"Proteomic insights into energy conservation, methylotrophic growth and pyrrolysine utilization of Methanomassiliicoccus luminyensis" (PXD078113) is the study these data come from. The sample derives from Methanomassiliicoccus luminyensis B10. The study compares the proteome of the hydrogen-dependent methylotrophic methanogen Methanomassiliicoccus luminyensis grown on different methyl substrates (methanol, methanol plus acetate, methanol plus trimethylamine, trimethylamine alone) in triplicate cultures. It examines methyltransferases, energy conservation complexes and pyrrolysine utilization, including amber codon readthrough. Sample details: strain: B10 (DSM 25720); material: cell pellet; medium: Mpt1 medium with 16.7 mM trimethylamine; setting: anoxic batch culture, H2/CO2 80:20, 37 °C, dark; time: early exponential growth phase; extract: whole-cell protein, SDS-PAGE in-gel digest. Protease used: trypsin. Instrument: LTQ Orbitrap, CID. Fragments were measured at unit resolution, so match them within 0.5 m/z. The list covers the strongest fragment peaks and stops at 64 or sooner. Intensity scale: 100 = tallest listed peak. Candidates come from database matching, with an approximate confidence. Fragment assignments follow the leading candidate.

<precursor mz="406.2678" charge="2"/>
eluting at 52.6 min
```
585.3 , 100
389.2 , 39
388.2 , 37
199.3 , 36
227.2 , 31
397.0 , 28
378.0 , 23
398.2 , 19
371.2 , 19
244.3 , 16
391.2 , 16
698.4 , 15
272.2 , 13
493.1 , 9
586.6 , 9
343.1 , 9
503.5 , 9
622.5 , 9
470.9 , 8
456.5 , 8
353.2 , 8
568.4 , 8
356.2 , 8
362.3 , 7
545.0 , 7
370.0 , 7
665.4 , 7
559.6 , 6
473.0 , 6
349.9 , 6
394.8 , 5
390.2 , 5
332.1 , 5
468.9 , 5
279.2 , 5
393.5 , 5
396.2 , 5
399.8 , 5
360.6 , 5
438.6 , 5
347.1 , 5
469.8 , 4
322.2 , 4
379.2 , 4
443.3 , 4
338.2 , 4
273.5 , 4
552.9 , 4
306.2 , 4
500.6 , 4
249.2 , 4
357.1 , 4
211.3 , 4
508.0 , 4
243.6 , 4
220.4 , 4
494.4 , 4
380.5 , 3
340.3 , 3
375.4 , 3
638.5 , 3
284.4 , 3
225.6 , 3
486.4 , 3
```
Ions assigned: 244.3 = y2 | 343.1 = y3 | 585.3 = y5 | 698.4 = y6 | 227.2 = b2 | 356.2 = b3 | 665.4 = b6 | 338.2 = b3-H2O | 199.3 = a2 | 397.0 = parent-H2O 2+
Matches:
  LLELVPK: 0.98
Mods: none | Calculated monoisotopic mass: 810.5215 Da | Mass error: -0.5 ppm | Matched intensity: 38% | Backbone bonds with an ion: 6 of 6 | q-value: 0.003 | Neutral mass: 810.521 Da